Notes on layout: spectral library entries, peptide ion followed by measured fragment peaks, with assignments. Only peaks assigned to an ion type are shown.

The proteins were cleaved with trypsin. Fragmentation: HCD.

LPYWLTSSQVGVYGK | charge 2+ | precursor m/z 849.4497
129.103;60% "y(1)-H2O"
130.087;17% "y(1)-NH3"
136.076;100% "imm(Y)"
147.113;33% "y(1)"
159.093;29% "imm(W)"
183.150;71% "a(2)"
186.124;36% "y(2)-H2O"
204.135;41% "y(2)"
211.145;70% "b(2)"
367.199;55% "y(3)"
374.210;30% "b(3)"
447.204;42% "int. PYW"
466.268;9% "y(4)"
523.290;38% "y(5)"
532.296;24% "a(4)"
560.288;39% "b(4)"
622.362;19% "y(6)"
661.338;7% "int. PYWLT"
673.372;11% "b(5)"
750.420;7% "y(7)"
837.454;15% "y(8)"
924.484;28% "y(9)"
1025.531;62% "y(10)"
1076.550;7% "b(9)"
1138.614;44% "y(11)"
1324.694;28% "y(12)"
1487.756;14% "y(13)"
Match confidence: firm, 99%

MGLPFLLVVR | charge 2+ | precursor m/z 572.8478
112.088;2% "imm(R-NH3)"
120.081;27% "imm(F)"
143.119;4% "int. GL-CO"
158.093;2% "y(1)-NH3"
161.075;6% "a(2)"
171.113;2% "int. GL"
175.120;17% "y(1)"
185.165;6% "int. LV-CO"
189.070;43% "b(2)"
199.182;3% "int. LL-CO"
213.161;5% "int. LV"
217.135;29% "int. PF-CO"
227.177;4% "int. LL"
233.166;3% "int. FL-CO"
245.129;26% "int. PF"
257.163;5% "y(2)-NH3"
261.161;2% "int. FL"
274.189;4% "y(2)"
302.155;10% "b(3)"
358.214;15% "int. LPF"
373.258;9% "y(3)"
422.278;22% "y(7) 2+"
471.299;7% "int. LPFL"
486.342;20% "y(4)"
570.368;4% "int. PFLLV"
599.427;48% "y(5)"
746.496;35% "y(6)"
826.530;2% "y(7)-NH3"
843.549;100% "y(7)"
956.631;2% "y(8)"
1013.651;10% "y(9)"
Match confidence: firm, 99%